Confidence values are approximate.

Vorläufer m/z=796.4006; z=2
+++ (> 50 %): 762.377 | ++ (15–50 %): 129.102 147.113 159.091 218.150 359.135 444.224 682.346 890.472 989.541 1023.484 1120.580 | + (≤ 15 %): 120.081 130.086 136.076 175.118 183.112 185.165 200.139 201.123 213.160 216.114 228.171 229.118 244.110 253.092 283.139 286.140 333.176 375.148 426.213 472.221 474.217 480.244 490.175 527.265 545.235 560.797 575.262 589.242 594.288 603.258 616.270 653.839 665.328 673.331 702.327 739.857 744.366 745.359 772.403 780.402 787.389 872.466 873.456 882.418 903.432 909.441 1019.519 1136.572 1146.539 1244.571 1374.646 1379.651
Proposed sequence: LDGWMVKPANFDAK 99%
Mods: none
Explained intensity: 78%
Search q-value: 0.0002
Organism: Segatella baroniae
Fragment annotation:
ion	m/z
y1	147.11
y2	218.15
y3	333.18
y4	480.24
y5	594.29
y6	665.33
y7	762.38
y8	890.47
y9	989.54
y10	1120.58
y10^2	560.80
y11^2	653.84
y12^2	682.35
y13^2	739.86
b2	229.12
b3	286.14
b4	472.22
b5	603.26
b6	702.33
b12	1374.65
y1-H2O	129.10
y1-NH3	130.09
y2-H2O	200.14
y7-H2O	744.37
y8-H2O	872.47
a2	201.12
a4	444.22
a5	575.26
parent-H2O^2	787.39
int. VK	228.17
int. PAN	283.14
int. DGW	359.14
int. GWM	375.15
int. GWMV	474.22
int. DGWM	490.18
int. PANFD	545.24
int. PANFDA	616.27
F immonium	120.08
W immonium	159.09

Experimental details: The sample was obtained from Segatella baroniae B14. Conditions of this sample: strain: B14; material: cells; medium: M2-B. The proteins underwent trypsin digestion. Data were collected with HCD fragmentation on Q Exactive HF.